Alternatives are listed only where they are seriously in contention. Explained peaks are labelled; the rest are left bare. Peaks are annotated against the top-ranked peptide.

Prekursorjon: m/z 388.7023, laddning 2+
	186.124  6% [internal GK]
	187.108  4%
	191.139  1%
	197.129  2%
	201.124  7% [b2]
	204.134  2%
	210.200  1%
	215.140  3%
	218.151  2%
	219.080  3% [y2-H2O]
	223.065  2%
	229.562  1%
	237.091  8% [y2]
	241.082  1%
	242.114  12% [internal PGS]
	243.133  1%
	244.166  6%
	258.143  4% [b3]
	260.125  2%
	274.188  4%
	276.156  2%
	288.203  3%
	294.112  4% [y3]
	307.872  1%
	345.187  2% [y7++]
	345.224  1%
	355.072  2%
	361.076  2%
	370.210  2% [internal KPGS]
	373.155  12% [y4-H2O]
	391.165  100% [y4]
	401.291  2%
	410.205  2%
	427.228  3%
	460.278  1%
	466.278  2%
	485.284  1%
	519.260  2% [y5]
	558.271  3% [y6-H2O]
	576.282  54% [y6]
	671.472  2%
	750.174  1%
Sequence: SLGKPGSM 99%
Monoisotopic mass: 775.3898 Da
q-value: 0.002
Species: Saccharomyces cerevisiae
Observed mass: 775.390 Da
Stretches of unproven order: S7-M8

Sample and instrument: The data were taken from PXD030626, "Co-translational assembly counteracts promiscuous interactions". Species: Saccharomyces cerevisiae. The proteins underwent trypsin digestion. Instrument of acquisition: Orbitrap Fusion Lumos. Note that fragments of known charge are reported as if singly charged.